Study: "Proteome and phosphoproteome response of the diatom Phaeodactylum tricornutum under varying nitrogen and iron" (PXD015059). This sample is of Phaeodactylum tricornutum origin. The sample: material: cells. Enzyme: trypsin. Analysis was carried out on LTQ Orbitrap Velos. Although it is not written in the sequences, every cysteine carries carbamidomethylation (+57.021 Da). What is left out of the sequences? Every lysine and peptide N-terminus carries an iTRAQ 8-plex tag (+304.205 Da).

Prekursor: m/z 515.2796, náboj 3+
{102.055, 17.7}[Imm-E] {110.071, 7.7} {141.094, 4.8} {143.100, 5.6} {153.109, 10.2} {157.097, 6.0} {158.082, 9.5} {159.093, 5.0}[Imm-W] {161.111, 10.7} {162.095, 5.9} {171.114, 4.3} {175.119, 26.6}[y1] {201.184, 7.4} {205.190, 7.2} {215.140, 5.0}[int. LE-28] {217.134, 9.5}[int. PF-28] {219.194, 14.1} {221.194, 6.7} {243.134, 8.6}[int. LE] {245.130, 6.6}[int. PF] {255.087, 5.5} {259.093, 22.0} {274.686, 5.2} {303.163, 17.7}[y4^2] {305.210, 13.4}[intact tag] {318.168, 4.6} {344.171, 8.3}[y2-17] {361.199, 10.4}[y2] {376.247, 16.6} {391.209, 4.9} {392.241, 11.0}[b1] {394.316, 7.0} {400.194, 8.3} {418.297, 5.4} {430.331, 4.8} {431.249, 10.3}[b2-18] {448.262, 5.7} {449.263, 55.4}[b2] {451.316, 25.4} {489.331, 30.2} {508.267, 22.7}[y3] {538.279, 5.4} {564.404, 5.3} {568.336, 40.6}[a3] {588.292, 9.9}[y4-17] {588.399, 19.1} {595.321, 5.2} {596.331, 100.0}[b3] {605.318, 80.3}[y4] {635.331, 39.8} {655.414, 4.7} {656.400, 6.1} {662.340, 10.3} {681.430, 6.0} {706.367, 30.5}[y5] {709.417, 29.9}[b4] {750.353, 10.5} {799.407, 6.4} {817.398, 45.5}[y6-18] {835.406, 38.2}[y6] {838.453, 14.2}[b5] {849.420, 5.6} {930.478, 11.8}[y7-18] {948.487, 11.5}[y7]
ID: SGFLETPFWR
Chance of being right: 0.99
PTMs: only the fixed ones | Formula: C67[13C]7H106N17[15N]O18 | Error: +2.1 ppm | Cleavages seen: 9 of 9 | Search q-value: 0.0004 | Taxon: Phaeodactylum tricornutum | Neutral mass: 1542.817 Da | Order taken from the database: none